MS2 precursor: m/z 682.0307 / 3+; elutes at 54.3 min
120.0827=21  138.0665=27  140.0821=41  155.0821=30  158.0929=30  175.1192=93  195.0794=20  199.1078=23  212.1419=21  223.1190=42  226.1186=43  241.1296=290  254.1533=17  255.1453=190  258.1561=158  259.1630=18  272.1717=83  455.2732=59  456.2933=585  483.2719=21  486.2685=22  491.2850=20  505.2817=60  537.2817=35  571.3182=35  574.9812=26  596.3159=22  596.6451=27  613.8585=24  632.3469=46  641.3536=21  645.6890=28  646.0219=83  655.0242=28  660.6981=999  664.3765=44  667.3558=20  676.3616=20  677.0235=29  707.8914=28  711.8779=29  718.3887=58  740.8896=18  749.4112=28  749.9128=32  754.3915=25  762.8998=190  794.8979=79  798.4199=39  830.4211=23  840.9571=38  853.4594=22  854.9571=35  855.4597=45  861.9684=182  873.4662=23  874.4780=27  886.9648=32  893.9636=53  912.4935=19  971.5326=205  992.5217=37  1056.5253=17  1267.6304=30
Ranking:
  TRPQM(+15.99)STVRPGVFN(+0.98)ALPR, probability 99%
PTMs: oxidation on M5 and deamidation on N14; Chemical formula: C88H146N28O26S; Theoretical neutral mass: 2043.0684 Da; Precursor error: +0.9 ppm; Share of listed intensity explained: 75%; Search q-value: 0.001; Observed mass: 2043.070 Da
Matched peaks:
imm. F: 120.0827
int. PG: 155.0821
y1-NH3: 158.0929
y1: 175.1192
int. PQ: 226.1186
b2-NH3: 241.1296
y2-NH3: 255.1453
b2: 258.1561
y2: 272.1717
a4: 455.2732
y4: 456.2933
b4: 483.2719
y9++: 486.2685
b9++: 537.2817
y5: 571.3182
y16+++: 596.3159
y16+++ 13C: 596.6451
y11++: 613.8585
p-CH4SO+++: 660.6981
y12++: 664.3765
p-NH3+++: 676.3616
y13++: 707.8914
y6: 718.3887
b14++: 794.8979
b15++: 830.4211
y16-CH4SO++: 861.9684
y8: 874.4780
b16++: 886.9648
y16++: 893.9636
y9: 971.5326
b9-NH3: 1056.5253

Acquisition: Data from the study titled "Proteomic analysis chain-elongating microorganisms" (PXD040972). Sample details: organism: Clostridium kluyveri-dominated enrichment culture; material: cell pellet; medium: mineral medium. The protease used was trypsin. How were the spectra acquired? On Q Exactive, using HCD.